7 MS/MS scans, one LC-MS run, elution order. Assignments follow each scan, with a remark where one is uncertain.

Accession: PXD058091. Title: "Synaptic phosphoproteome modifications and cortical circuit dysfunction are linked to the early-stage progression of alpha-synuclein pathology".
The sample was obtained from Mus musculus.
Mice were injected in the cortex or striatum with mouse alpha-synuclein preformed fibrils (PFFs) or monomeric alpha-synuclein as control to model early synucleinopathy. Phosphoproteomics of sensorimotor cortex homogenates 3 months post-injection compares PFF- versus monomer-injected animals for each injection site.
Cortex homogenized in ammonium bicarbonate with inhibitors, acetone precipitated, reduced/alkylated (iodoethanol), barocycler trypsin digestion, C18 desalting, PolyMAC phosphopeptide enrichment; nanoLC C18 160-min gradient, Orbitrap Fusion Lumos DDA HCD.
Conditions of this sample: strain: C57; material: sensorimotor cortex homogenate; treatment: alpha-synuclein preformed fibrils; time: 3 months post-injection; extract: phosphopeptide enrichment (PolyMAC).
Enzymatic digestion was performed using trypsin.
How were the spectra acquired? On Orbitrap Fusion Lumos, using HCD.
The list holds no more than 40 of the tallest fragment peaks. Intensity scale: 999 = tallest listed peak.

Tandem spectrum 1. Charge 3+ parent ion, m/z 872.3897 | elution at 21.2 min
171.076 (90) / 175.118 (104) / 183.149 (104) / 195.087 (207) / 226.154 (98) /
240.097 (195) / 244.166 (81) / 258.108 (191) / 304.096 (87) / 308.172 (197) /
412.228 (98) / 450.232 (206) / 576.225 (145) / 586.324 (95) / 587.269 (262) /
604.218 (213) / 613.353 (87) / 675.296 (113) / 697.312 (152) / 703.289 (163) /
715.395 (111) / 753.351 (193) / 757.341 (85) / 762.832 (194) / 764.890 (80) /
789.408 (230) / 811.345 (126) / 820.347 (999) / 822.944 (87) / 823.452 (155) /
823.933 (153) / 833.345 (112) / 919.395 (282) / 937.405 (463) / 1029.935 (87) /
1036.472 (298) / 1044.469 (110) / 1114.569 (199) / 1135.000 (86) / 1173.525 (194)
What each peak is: 412.228: y4, 753.351: y7 +PED, 1044.469: y10 +GSF, 1029.935: y19++, 1135.000: y21++ +PL, 171.076: b2-H2O, 258.108: b3-H2O
Candidate peptides:
#1 STSAPLTDSEKSDDHGSFPEDHAGK (low)
Neutral mass: 2614.147 Da

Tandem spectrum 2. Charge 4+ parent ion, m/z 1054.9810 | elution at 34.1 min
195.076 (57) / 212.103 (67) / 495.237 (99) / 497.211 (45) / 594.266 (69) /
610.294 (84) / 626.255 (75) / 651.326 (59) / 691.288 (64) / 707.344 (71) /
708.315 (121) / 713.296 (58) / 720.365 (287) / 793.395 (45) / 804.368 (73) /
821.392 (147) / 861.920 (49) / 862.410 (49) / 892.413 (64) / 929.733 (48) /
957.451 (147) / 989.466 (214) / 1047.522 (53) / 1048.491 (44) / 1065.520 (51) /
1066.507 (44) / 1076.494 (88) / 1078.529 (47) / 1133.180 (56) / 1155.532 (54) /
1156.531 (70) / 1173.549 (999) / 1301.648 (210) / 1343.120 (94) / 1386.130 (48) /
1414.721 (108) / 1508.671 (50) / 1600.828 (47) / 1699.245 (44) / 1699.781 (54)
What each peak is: 720.365: y7, 892.413: y9 +GD, 989.466: y10 +P, 495.237: y10++, 1076.494: y11 +S, 1173.549: y12 +P, 1301.648: y13 +K, 651.326: y13++, 1414.721: y14 +I, 1600.828: y16 +SV, 1386.130: y27++, 212.103: b2 +NP, 821.392: b8, 1065.520: b10 +PF, 1155.532: y12-H2O, 1156.531: y12-NH3, 195.076: b2-NH3, 804.368: b8-NH3, 1048.491: b10-NH3, 793.395: a8, 594.266: int. PGSTNH, 626.255: int. PFHED
Candidate peptides:
#1 NPGSTNHIPFHEDSPC(+57.02)GSQNSSEHSVIKPSPGDSSGNLSR (high)
Neutral mass: 4215.895 Da

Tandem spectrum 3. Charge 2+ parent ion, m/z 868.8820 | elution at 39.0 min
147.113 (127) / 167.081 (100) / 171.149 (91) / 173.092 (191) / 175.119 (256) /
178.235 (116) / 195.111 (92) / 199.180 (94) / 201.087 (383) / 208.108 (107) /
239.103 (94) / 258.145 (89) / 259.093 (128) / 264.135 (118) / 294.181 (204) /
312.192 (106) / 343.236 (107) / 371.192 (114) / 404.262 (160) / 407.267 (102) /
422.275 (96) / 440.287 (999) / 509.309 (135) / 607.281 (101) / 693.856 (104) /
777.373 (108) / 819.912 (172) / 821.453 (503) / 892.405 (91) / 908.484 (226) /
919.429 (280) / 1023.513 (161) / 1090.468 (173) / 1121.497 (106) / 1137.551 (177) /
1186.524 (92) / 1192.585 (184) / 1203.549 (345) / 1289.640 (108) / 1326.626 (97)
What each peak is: 147.113: y1 +K, 343.236: y3 +PV, 440.287: y4 +P, 607.281: y5 +S(+79.97), 919.429: y8 +PSQ, 1121.497: y10 +DS, 201.087: b2 +AE, 371.192: b4 +LG, 422.275: y4-H2O, 509.309: y5-H3PO4, 821.453: y8-H3PO4, 908.484: y9-H3PO4, 1023.513: y10-H3PO4, 1137.551: y11-H3PO4, 173.092: a2, 195.111: int. PP, 294.181: int. PPV
Candidate peptides:
#1 AELGMNDSPSQS(+79.97)PPVK (very high)
Neutral mass: 1735.749 Da

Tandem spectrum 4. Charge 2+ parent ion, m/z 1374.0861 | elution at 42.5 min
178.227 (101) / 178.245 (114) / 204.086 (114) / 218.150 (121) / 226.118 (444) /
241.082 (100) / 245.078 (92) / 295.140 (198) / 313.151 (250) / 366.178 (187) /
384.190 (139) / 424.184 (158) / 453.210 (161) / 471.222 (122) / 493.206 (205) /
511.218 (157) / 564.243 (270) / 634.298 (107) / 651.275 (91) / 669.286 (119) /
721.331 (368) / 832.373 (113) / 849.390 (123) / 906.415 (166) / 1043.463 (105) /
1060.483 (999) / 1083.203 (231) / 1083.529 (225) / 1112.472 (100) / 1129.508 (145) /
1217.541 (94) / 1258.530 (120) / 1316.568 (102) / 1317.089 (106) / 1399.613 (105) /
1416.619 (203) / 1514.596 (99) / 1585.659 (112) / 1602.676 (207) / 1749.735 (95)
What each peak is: 218.150: y2 +AK, 634.298: y5 +C(+57.02)QQ, 721.331: y6 +S, 849.390: y7 +Q, 906.415: y8 +G, 1060.483: y10 +PG, 1514.596: y14, 313.151: b3 +QSP, 1043.463: y10-NH3, 1129.508: y11-H3PO4, 1416.619: y14-H3PO4, 1602.676: y16-H3PO4, 295.140: b3-H2O, 424.184: b4-NH3, 511.218: b5-NH3, 669.286: b7-NH3, 226.118: int. PQ, 384.190: int. PQSA, 471.222: int. PQSAS
Candidate peptides:
#1 QSPQSASLTFGEGTES(+79.97)PGGQSC(+57.02)QQAK (very high)
Neutral mass: 2746.158 Da

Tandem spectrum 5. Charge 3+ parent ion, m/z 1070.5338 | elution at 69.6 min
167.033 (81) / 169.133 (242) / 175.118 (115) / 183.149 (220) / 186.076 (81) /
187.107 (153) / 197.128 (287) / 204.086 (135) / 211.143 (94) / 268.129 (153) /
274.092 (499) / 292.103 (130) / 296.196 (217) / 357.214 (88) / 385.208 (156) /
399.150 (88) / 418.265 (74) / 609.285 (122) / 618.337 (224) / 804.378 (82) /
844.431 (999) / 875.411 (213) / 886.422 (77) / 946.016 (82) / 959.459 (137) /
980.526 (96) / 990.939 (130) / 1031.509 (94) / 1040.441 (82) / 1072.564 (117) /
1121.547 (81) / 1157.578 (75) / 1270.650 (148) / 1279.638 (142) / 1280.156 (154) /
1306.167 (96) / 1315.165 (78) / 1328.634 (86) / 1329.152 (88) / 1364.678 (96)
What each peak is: 175.118: y1 +R, 618.337: y5, 844.431: y7 +PE, 959.459: y8 +D, 385.208: b4, 268.129: b3-H2O, 357.214: a4, 296.196: int. PVV
Candidate peptides:
#1 TSPVVAPTSEPSS(+79.97)PLHTQLLKDPEPAFQR (very low)
#2 TSPVVAPTSEPSSPLHT(+79.97)QLLKDPEPAFQR (very low)
#3 TSPVVAPTSEPS(+79.97)SPLHTQLLKDPEPAFQR (very low)
#4 TSPVVAPTS(+79.97)EPSSPLHTQLLKDPEPAFQR (very low)
Positional isomers that this scan does not fully resolve.
Neutral mass: 3208.580 Da

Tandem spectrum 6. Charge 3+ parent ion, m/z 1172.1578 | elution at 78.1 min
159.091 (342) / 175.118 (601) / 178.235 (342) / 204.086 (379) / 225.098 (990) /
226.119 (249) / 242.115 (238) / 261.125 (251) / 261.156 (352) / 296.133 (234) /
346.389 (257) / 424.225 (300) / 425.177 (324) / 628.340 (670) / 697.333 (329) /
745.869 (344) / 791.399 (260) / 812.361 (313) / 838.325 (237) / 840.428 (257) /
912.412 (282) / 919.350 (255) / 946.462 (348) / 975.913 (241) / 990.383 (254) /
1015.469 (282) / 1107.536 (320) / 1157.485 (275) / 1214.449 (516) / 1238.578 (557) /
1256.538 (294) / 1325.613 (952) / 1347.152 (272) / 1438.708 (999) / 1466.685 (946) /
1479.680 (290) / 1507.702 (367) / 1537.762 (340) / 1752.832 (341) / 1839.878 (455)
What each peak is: 261.156: y2 +NK, 424.225: y3 +Y, 697.333: y5 +SW, 812.361: y6 +D, 1157.485: y9 +TDE, 1256.538: y10 +V, 1466.685: y12 +PL, 1839.878: y15 +PYL, 225.098: b2 +HS, 296.133: b3 +A, 425.177: b4 +E, 204.086: b4-H2O++, 1214.449: b12-H3PO4, 919.350: b17-H3PO4++, 975.913: b18-H3PO4++, 261.125: int. PY, 159.091: immonium W
Candidate peptides:
#1 HSAESSTSEDNS(+79.97)PEHPYLPLVTDEDSWYNK (very low)
#2 HSAESS(+79.97)TSEDNSPEHPYLPLVTDEDSWYNK (very low)
#3 HSAES(+79.97)STSEDNSPEHPYLPLVTDEDSWYNK (very low)
#4 HSAESSTS(+79.97)EDNSPEHPYLPLVTDEDSWYNK (very low)
Positional isomers that this scan does not fully resolve.
Neutral mass: 3513.452 Da

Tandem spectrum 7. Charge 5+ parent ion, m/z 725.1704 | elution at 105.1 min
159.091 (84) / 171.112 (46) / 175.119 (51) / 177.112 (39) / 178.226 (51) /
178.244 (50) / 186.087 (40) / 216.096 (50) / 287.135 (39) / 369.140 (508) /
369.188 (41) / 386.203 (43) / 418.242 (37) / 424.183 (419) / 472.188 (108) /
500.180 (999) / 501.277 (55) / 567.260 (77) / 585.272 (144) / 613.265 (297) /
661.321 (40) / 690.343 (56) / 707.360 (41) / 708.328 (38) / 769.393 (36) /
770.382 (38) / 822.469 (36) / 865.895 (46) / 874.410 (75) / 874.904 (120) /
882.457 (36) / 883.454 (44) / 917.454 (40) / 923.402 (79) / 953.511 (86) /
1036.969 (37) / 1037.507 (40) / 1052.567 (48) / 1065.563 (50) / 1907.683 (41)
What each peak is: 418.242: y3 +DRK, 661.321: y5 +QD, 923.402: y15++, 769.393: b7, 953.511: b9 +LA, 1052.567: b10 +V, 874.410: y15-H3PO4++, 159.091: immonium W
Candidate peptides:
#1 MPIIQDALAVLTNAVIIPHSGWENS(+79.97)PLQDDRK (low)
#2 MPIIQDALAVLTNAVIIPHS(+79.97)GWENSPLQDDRK (very low)
Positional isomers that this scan does not fully resolve.
Neutral mass: 3620.816 Da